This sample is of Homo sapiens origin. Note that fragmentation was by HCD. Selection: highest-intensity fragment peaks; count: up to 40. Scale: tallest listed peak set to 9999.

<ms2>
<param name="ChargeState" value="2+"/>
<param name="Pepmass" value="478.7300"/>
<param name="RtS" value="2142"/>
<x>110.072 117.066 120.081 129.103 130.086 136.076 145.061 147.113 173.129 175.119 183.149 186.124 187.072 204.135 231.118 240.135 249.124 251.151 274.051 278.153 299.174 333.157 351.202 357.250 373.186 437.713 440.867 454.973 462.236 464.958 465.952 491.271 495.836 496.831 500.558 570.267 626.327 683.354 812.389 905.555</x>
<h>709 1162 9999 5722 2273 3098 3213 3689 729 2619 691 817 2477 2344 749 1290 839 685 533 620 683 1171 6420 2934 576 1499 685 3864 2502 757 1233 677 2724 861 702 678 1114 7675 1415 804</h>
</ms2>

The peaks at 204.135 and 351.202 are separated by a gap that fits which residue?
The gap is 147.067, which matches phenylalanine (F), residue mass 147.068.

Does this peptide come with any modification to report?
Nope.

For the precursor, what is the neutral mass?
By the relation M = (m/z − 1.00728) × 2, M is 955.445 Da.

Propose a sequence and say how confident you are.
SGEGFQFGK
Est. probability: 99%

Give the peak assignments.
y1	147.113
y2	204.135
y3	351.202
y4 2+	240.135
y5	626.327
y6	683.354
y7	812.389
b2	145.061
y1-H2O	129.103
y1-NH3	130.086
y2-H2O	186.124
y4-NH3	462.236
a2	117.066
int. GE	187.072
int. GFQ	333.157
imm F	120.081

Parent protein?
RANBP2-like and GRIP domain-containing protein 1 (RGPD1, P0DJD0), residues 964 to 972 (other genes whose proteins hold it: 6).

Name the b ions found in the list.
b2.

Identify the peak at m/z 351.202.
It is y3 at m/z 351.202: the last 3 residues (FGK), charge 1+.

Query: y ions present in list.
y1, y2, y3, y4, y5, y6 and y7.